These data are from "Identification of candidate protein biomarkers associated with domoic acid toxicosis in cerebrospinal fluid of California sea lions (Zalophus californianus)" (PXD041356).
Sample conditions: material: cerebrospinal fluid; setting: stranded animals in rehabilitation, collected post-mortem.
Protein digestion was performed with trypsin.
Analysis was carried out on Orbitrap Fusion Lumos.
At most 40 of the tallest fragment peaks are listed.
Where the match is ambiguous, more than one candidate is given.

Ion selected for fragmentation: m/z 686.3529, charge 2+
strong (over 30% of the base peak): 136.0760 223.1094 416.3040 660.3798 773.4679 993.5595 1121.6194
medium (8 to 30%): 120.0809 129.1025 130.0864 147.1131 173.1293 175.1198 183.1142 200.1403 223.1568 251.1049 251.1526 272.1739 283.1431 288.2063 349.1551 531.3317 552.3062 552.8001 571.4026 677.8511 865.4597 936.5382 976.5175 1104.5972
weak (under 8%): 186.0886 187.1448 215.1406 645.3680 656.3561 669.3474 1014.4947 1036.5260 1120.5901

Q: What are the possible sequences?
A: SYQGYIEDLRK
Probability: 99%
Runners-up: none close

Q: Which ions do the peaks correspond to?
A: y1-H2O+ at 129.1025, y1-NH3+ at 130.0864, immonium Y at 136.0760, y1+ at 147.1131, a2+ at 223.1094, b2+ at 251.1049, int. YQG at 349.1551, y3+ at 416.3040, y4+ at 531.3317, y9-H2O++ at 552.3062, y9-NH3++ at 552.8001, y5+ at 660.3798, parent-NH3++ at 677.8511, y6+ at 773.4679, y7+ at 936.5382, y8-NH3+ at 976.5175, y8+ at 993.5595, y9-NH3+ at 1104.5972, y9+ at 1121.6194

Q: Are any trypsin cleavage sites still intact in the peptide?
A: The number of missed sites is 1: after R10.

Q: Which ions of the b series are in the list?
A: b2.

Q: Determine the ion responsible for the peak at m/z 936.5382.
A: m/z 936.5382 is due to y7+, that is, the last 7 residues (YIEDLRK), charge 1+.

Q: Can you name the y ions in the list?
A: y1, y3, y4, y5, y6, y7, y8 and y9.